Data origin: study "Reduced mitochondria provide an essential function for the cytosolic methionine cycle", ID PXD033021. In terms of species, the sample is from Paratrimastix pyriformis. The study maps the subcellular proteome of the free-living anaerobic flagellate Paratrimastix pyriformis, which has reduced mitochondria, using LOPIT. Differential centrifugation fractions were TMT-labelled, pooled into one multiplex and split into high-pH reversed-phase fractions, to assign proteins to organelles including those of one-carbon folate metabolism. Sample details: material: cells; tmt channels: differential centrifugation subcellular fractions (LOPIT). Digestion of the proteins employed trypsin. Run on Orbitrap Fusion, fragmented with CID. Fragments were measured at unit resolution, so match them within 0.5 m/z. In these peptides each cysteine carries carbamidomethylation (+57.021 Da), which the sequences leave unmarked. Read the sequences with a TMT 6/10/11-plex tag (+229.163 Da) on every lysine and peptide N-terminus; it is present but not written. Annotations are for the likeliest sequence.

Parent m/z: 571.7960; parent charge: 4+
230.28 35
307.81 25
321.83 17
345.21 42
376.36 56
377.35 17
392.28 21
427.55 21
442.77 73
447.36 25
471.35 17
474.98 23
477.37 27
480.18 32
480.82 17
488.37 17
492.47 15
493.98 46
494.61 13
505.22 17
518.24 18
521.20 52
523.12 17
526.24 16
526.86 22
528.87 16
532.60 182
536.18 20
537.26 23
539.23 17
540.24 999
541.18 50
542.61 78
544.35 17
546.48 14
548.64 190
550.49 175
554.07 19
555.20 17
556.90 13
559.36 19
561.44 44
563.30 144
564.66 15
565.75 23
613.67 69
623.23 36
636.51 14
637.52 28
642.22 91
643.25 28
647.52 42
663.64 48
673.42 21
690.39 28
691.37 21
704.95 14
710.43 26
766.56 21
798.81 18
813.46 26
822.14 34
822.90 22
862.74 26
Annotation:
- b1, 345.21
- y1, 376.36
- y1 isotope, 377.35
- y2, 447.36
- b10^3, 532.60
- y8^2, 537.26
- y11^3, 548.64
- y3, 561.44
- b3, 642.22
- b3 isotope, 643.25
- y4-NH3, 673.42
- y4, 690.39
- y11^2, 822.14
Suggested sequence: DCHPDKNPGDENAK
Posterior probability: 0.99
Competing matches: none in contention
Molecular formula: C87[13C]12H157N24[15N]3O32S
Share of listed intensity explained: 23%
Cleavages seen: 7 of 13
From protein: Chaperone DnaJ-domain superfamily protein (PAPYR_4884, A0ABQ8UNL9)
Species: Paratrimastix pyriformis
Precursor neutral mass: 2283.155 Da